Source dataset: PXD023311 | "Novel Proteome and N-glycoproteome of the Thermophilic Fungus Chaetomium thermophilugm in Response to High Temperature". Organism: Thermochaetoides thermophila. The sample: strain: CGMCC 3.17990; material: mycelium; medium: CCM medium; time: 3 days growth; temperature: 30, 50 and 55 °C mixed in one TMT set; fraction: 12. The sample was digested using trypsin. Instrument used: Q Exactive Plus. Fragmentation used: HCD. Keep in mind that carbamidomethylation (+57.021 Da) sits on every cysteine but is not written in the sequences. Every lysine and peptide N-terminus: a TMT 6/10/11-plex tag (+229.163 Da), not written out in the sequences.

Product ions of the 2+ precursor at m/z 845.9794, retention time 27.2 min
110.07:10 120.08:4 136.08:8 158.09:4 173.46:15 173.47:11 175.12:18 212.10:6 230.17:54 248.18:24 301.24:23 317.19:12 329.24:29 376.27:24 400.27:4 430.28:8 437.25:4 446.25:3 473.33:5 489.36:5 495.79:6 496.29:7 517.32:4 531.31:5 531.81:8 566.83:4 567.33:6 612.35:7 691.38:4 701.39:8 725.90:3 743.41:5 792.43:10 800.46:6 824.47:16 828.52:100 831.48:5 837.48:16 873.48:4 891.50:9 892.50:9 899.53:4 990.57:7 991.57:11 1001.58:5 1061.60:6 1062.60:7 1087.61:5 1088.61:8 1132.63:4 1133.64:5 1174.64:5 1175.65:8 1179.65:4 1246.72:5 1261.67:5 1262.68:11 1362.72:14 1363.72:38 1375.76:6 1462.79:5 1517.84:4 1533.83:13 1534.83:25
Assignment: VTSSSTVVAALEAAR
Confidence: very high
Elemental formula: C69[13C]4H128N19[15N]O25; Theoretical neutral mass: 1689.9464 Da; Mass error: -1.3 ppm; Cleavages seen: 12 of 14; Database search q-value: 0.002; Observed mass: 1689.944 Da; Order not shown by the fragments: L11-E12
Annotated peaks: y1 = 175.12, y3 = 317.19, y7 = 701.39, y8 = 800.46, y9 = 899.53, y11 = 1087.61, y12 = 1174.64, y13 = 1261.67, y14 = 1362.72, b1 = 329.24, b2 = 430.28, b3 = 517.32, b5 = 691.38, b6 = 792.43, b7 = 891.50, b8 = 990.57, b9 = 1061.60, b10 = 1132.63, y1-NH3 = 158.09, y6-H2O = 612.35, b7-H2O = 873.48, a1 = 301.24, tag ion = 230.17, b7 isotope = 892.50, b9 isotope = 1062.60, b10 isotope = 1133.64